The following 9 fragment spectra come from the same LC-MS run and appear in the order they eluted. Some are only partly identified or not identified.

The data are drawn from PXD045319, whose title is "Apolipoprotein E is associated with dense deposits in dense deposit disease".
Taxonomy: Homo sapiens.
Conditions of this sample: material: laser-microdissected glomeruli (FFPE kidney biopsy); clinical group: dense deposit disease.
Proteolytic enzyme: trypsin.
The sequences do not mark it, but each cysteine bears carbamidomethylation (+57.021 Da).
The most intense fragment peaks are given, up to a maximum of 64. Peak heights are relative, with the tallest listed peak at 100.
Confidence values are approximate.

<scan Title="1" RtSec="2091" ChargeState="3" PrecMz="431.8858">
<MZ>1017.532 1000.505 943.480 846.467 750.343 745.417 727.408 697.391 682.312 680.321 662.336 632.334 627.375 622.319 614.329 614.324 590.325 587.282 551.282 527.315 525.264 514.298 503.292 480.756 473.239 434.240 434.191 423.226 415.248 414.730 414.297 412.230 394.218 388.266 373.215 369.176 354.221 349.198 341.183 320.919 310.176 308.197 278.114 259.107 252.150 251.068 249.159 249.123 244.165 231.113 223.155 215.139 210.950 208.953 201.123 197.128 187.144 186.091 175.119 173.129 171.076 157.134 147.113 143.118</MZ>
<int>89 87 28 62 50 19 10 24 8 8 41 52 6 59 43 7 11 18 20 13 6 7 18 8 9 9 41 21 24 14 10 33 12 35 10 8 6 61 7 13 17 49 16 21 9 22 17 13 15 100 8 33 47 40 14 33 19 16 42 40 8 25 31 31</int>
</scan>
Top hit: EFGNTLEDK[Methyl]AR
P(correct): 0.85
Theoretical neutral mass: 1292.6361 Da
Mass error: -0.4 ppm
Intensity explained: 31%
Backbone bonds with an ion: 8 of 10
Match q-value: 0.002
Order not fixed by the main ion series: E1-F2, K9-A10
Annotated peaks: y1 (175.12); y3 (388.27); y4 (503.29); y4^2+ (252.15); y5 (632.33); y6 (745.42); y6^2+ (373.22); y7 (846.47); y8^2+ (480.76); y9 (1017.53); y5-H2O (614.32); y6-H2O (727.41); y7-H2O^2+ (414.73); y8-NH3 (943.48); y9-NH3 (1000.51); b2-H2O (259.11); a2 (249.12)

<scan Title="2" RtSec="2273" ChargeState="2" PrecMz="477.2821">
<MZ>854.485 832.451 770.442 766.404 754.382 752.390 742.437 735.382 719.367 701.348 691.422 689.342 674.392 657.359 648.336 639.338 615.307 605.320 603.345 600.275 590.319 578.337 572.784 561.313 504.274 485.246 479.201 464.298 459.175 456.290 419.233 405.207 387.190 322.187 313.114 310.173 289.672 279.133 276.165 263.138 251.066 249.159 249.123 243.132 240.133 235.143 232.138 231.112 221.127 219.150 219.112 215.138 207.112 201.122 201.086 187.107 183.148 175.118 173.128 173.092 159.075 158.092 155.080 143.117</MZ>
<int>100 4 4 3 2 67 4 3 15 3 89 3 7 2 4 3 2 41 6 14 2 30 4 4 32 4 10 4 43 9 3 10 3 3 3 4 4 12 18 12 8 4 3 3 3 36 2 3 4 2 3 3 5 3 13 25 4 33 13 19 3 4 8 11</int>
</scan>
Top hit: VYLNK[Methyl]FR
P(correct): 0.90
Theoretical neutral mass: 952.5494 Da
Mass error: +0.2 ppm
Intensity explained: 41%
Backbone bonds with an ion: 6 of 6
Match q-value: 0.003
Order not fixed by the main ion series: none
Annotated peaks: y1 (175.12); y2 (322.19); y3 (464.30); y4 (578.34); y4^2+ (289.67); y5 (691.42); y6 (854.49); b2 (263.14); y1-NH3 (158.09); y4-NH3 (561.31); y5-NH3 (674.39); y6-NH3^2+ (419.23); a2 (235.14)

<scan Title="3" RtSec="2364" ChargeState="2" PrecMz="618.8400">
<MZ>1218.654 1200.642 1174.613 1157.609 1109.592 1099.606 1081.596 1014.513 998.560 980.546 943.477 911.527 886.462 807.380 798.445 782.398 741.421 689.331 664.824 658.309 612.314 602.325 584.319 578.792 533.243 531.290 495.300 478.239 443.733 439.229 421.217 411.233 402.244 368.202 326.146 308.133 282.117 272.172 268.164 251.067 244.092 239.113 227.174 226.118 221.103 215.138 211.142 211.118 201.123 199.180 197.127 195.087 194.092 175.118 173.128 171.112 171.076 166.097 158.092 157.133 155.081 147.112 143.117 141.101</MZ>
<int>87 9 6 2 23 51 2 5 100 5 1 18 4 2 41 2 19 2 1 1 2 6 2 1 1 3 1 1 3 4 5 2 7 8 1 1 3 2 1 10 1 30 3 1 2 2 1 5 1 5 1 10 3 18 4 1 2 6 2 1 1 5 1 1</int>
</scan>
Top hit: HTSLGPLEAK[Formyl]R
P(correct): 0.90
Theoretical neutral mass: 1235.6622 Da
Mass error: +2.6 ppm
Intensity explained: 59%
Backbone bonds with an ion: 8 of 10
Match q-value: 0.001
Order not fixed by the main ion series: P6-L7, A9-K10
Annotated peaks: y1 (175.12); y3 (402.24); y4 (531.29); y6 (741.42); y7 (798.45); y8 (911.53); y9 (998.56); y10 (1099.61); b2 (239.11); b3 (326.15); b4 (439.23); y1-NH3 (158.09); y9-H2O (980.55); y10-H2O (1081.60); b2-H2O (221.10); b3-H2O (308.13); b4-H2O (421.22); b5-H2O (478.24); a2 (211.12); a4 (411.23); int(LG-CO) (143.12); int(GP) (155.08); int(LG) (171.11); int(SL-CO) (173.13); int(SL) (201.12); int(PL) (211.14); int(LGP) (268.16)

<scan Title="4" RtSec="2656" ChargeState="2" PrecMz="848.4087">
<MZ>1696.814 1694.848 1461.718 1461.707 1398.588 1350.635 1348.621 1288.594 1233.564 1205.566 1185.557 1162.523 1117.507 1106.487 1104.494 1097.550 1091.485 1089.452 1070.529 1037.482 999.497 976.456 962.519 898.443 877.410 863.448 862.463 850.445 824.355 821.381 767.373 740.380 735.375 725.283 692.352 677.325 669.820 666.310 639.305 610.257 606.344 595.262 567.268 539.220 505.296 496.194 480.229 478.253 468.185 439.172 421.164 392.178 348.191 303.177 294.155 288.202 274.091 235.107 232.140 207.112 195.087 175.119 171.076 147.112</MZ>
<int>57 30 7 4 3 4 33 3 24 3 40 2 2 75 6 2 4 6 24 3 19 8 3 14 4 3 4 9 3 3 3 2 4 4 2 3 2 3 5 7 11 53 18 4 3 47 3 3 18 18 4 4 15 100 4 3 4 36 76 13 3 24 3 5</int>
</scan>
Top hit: YALYDATYETK[Methyl]ESK
P(correct): 0.70
Lower-ranked matches: YALYDATYETKE[Methyl]SK, probability 0.15
Annotated peaks for the leading candidate: y1 (147.11); y4 (505.30); y5 (606.34); y7 (898.44); y8 (999.50); y9 (1070.53); y10 (1185.56); y11 (1348.62); y12 (1461.71); b2 (235.11); b3 (348.19); a2 (207.11); int(LYD) (392.18)

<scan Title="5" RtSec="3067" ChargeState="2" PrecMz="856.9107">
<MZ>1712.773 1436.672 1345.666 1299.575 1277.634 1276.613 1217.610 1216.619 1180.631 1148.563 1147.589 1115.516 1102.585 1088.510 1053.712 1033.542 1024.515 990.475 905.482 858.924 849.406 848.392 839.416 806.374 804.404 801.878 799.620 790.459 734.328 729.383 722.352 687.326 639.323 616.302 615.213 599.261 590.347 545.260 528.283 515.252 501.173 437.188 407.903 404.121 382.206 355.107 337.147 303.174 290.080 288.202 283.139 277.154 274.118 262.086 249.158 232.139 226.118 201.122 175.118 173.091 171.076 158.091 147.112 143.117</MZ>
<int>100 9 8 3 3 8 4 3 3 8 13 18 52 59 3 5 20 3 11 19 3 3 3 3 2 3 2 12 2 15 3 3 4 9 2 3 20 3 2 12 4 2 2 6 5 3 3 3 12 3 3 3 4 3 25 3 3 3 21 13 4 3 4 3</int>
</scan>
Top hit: YICENQDSISSK[Formyl]LK
P(correct): 0.80
Lower-ranked matches: YICENQDSISSKLK[Formyl], probability 0.10
Annotated peaks for the leading candidate: y1 (147.11); y5 (590.35); y7 (790.46); y8 (905.48); y9 (1033.54); y10 (1147.59); y11 (1276.61); y12 (1436.67); b2 (277.15); b3 (437.19); a2 (249.16); precursor-NH3^2+ (848.39)

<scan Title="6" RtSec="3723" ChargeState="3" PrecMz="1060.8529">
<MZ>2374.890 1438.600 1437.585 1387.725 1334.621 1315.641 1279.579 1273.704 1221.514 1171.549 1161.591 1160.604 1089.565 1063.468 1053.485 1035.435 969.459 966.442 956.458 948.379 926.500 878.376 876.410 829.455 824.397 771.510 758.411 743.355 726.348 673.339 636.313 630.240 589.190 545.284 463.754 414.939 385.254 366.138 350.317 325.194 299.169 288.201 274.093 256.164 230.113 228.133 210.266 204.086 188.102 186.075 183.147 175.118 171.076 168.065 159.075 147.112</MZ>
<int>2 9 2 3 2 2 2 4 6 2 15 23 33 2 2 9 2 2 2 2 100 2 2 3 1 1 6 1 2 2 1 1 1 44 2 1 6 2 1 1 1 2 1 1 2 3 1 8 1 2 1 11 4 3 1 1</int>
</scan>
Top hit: ASN[Deamidated]GM[Oxidation]EASITVTVTGTQGANLAYPAGSTQPIR
P(correct): 0.85
Theoretical neutral mass: 3179.5405 Da
Mass error: -1.1 ppm
Intensity explained: 68%
Backbone bonds with an ion: 10 of 31
Order not fixed by the main ion series: A1-S2, N3-A19, N20-L21, G26-Q29
Annotated peaks: y1 (175.12); y2 (288.20); y3 (385.25); y7 (758.41); y8 (829.46); y9 (926.50); y9^2+ (463.75); y10 (1089.57); y10^2+ (545.28); y11 (1160.60); y13 (1387.73); b2 (159.08); y5-NH3^2+ (299.17); b6-H2O (589.19); int(NL) (228.13); int(TQ) (230.11)

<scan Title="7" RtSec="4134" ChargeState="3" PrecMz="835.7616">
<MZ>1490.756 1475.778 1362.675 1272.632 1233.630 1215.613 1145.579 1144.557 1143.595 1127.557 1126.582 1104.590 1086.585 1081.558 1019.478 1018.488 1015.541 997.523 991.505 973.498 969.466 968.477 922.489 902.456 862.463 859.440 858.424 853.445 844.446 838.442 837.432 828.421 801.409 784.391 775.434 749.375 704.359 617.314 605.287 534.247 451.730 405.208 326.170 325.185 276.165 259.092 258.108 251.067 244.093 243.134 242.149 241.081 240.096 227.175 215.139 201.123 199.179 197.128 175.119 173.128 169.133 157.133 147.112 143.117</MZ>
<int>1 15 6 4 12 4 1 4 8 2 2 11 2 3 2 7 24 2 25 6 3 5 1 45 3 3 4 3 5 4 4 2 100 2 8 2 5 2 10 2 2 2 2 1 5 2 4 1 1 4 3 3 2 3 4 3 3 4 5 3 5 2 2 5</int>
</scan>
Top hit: ELKAYK[Acetyl]SELEEQLTPVAEETR
P(correct): 0.80
Lower-ranked matches: ELK[Acetyl]AYKSELEEQLTPVAEETR, probability 0.10
Annotated peaks for the leading candidate: y1 (175.12); y2 (276.17); y3 (405.21); y4 (534.25); y5 (605.29); y6 (704.36); y7 (801.41); y8 (902.46); y8^2+ (451.73); y9 (1015.54); y10 (1143.60); y11 (1272.63); b2 (243.13); b6 (775.43); b7 (862.46); b8 (991.51); b9 (1104.59); b10 (1233.63); b10^2+ (617.31); b11 (1362.68); y7-NH3 (784.39); y9-H2O (997.52); y10-NH3 (1126.58); y13-NH3^2+ (749.38); b7-H2O (844.45); b8-H2O (973.50); b9-H2O (1086.59); b10-H2O (1215.61); a2 (215.14); int(PV-CO) (169.13); int(PV) (197.13); int(EQ-H2O) (240.10); int(EE-H2O) (241.08); int(QL) (242.15); int(EQ) (258.11); int(EE) (259.09); imm(K(ac)) (143.12)

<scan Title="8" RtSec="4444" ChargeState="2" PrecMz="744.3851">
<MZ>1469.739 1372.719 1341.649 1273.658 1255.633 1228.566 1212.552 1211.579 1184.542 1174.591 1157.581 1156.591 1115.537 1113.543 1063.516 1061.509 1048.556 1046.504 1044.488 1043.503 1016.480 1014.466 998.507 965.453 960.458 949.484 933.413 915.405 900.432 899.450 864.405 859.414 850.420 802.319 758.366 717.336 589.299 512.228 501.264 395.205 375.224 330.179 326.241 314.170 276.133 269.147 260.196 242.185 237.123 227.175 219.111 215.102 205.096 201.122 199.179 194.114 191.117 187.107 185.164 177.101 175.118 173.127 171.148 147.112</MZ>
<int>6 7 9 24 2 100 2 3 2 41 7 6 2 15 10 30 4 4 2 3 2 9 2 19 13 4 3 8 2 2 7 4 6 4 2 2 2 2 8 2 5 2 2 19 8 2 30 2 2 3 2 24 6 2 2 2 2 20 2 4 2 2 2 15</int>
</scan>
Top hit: DVVLTTTFVDDIK with a sodium ion in place of a proton (+21.982 Da) (unlocalised)
P(correct): 0.90
Annotated peaks: y1 (147.11); y2 (260.20); y3 (375.22); y4 (512.23); y6 (758.37); y7 (859.41); y8 (960.46); y9 (1061.51); y10 (1174.59); y11 (1273.66); y12 (1372.72); b2 (215.10); b3 (314.17); b10 (1113.54); b11 (1228.57); b12 (1341.65); y2-H2O (242.19); y9-H2O (1043.50); y9-NH3 (1044.49); y10-H2O (1156.59); a2 (187.11)

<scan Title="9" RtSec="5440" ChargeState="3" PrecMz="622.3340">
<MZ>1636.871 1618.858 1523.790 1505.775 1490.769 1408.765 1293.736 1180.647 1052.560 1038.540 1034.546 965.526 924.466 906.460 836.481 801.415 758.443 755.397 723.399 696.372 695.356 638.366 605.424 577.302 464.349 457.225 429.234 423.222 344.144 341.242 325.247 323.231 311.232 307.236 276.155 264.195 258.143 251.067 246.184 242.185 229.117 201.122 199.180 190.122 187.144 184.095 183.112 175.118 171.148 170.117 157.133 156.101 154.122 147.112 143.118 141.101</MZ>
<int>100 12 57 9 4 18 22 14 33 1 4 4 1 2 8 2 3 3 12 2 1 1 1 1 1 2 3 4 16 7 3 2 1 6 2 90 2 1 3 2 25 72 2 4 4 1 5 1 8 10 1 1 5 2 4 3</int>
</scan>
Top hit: DLLDDLKSELTGK[Methyl]FEK
P(correct): 0.85
Theoretical neutral mass: 1863.9830 Da
Mass error: -1.5 ppm
Intensity explained: 70%
Backbone bonds with an ion: 12 of 15
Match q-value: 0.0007
Order not fixed by the main ion series: D1-L2, T11-K13
Annotated peaks: y1 (147.11); y2 (276.16); y3 (423.22); y6 (723.40); y7 (836.48); y8 (965.53); y9 (1052.56); y10 (1180.65); y11 (1293.74); y12 (1408.77); y13 (1523.79); y14 (1636.87); b2 (229.12); b4 (457.23); y2-H2O (258.14); y9-H2O (1034.55); y11-H2O^2+ (638.37); y12-NH3^2+ (696.37); y13-H2O (1505.78); y14-H2O (1618.86); a2 (201.12); a4 (429.23); int(LK) (242.19); int(LDD) (344.14)